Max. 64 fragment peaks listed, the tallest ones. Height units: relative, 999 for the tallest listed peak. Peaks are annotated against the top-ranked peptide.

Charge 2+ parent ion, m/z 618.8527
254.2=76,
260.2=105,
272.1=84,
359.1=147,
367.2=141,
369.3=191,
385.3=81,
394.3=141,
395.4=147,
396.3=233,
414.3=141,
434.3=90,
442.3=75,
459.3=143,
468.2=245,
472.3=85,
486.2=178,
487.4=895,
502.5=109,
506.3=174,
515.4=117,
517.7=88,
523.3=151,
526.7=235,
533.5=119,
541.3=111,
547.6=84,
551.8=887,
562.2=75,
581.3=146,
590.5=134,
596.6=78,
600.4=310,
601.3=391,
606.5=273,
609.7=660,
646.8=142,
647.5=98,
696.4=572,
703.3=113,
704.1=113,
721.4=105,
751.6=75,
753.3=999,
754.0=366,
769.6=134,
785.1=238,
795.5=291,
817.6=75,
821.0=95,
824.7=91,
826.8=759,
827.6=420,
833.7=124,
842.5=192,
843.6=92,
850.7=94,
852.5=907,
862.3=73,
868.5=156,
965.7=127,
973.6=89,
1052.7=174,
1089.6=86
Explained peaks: y3 369.3; y4 468.2; y5 581.3; y6 696.4; y7 795.5; y8 852.5; y9 965.7; y10 1052.7; y11^2+ 562.2; b3 272.1; b4 385.3; b5 442.3; b6 541.3; b9 868.5; b3-18 254.2; b4-18 367.2; b6-18 523.3; b8-18 751.6; a5 414.3; precursor-18^2+ 609.7
Top hit: LASLGVDLVNVH (99%)
Modifications: none
Theoretical neutral mass: 1235.6874 Da
Error: +2.8 ppm
Matched intensity: 32%
Backbone bonds with an ion: 9 of 11
Protein: Orotidine 5'-phosphate decarboxylase (pyrF, P25971)
Protein positions: 77-88
Precursor neutral mass: 1235.691 Da
Termini: one end was not made by the enzyme
Order taken from the database: N10-H12

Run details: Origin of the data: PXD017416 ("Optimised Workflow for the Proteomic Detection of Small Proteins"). The sample material stems from Bacillus subtilis subsp. subtilis str. 168. Experimental condition: strain: 168 trp+; material: cells; extract: trypsin digest; method: LTQ Orbitrap Elite, CID. Protease used: trypsin. Fragmentation mode: CID. Fragment masses are of low resolution, good to about 0.5 m/z.